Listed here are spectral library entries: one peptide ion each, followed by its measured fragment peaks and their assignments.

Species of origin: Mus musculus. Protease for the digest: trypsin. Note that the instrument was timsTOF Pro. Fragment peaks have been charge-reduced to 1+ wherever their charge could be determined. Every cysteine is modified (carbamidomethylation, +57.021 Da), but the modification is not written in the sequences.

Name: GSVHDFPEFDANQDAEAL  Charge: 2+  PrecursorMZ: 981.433
396.121(51)
403.209(80)
444.253(89)
445.148(47)
489.204(81)
489.726(53)
496.203(79)
540.283(62)
544.208(69)
549.261(47)
584.766(45)
615.274(65)
629.247(81)
643.281(305) [b6]
651.275(46)
685.781(46)
751.820(63)
760.314(92)
780.323(64) [b14²⁺]
807.293(48)
808.338(88)
824.353(50)
842.356(69)
849.347(46)
860.370(91)
869.383(76) [b8]
890.351(47)
893.356(67)
898.842(50)
901.884(73)
907.851(92)
976.763(53)
983.418(81)
1016.453(77) [b9]
1043.037(46)
1060.860(60)
1086.477(56)
1093.489(48) [y10]
1117.453(70)
1120.524(54)
1131.476(73) [b10]
1184.511(50) [b11-H2O]
1187.482(60)
1202.552(69)
1222.531(60) [y11]
1248.607(47)
1316.554(107) [b12]
1445.614(191)
1515.690(125)
1586.676(68)
1589.666(51)
1602.667(138)
1631.672(173)
1742.709(50) [b16-NH3]
1759.726(648) [b16]
1761.697(148)
1812.752(112) [b17-H2O]
1830.748(644) [b17]
1855.766(77)
1907.826(50)
1942.731(99)
1944.858(262)
1961.839(1000)
2890.221(77)
P(correct): 99%